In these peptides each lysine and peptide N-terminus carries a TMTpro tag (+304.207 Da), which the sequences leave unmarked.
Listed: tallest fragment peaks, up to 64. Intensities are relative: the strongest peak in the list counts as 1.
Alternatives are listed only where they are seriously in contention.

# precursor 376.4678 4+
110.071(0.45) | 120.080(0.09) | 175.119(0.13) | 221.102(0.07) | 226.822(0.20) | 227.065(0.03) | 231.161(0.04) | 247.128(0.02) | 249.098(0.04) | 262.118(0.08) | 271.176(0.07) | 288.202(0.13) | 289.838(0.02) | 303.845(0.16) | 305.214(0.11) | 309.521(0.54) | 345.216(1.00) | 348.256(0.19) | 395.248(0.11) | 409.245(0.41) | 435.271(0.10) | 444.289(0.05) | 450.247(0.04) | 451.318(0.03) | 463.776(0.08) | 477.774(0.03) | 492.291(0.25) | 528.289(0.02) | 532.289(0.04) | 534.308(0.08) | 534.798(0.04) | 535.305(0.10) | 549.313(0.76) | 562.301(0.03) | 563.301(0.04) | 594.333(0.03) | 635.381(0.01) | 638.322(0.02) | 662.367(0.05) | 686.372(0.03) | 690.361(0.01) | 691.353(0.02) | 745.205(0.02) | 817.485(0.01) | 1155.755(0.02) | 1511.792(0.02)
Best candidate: RLDQHGGFIR - very high, 99%
Modified residues: only the fixed ones | Calculated mass: 1501.8438 Da | Mass error: -1.2 ppm | Share of listed intensity explained: 65% | Cleavages seen: 8 of 9 | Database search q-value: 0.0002 | Observed mass: 1501.842 Da | Order not fixed by the main ion series: L2-D3
Labelled peaks: 175.119 is y1, 288.202 is y2, 435.271 is y3, 492.291 is y4, 549.313 is y5, 686.372 is y6, 231.161 is b1++, 345.216 is b3++, 817.485 is b4, 409.245 is b4++, 477.774 is b5++, 534.798 is b7++, 271.176 is y2-NH3, 532.289 is y5-NH3, 262.118 is int GGF, 110.071 is H immonium, 120.080 is F immonium, 305.214 is tag ion

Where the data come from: Digest: trypsin. Note that the instrument was Orbitrap Fusion Lumos.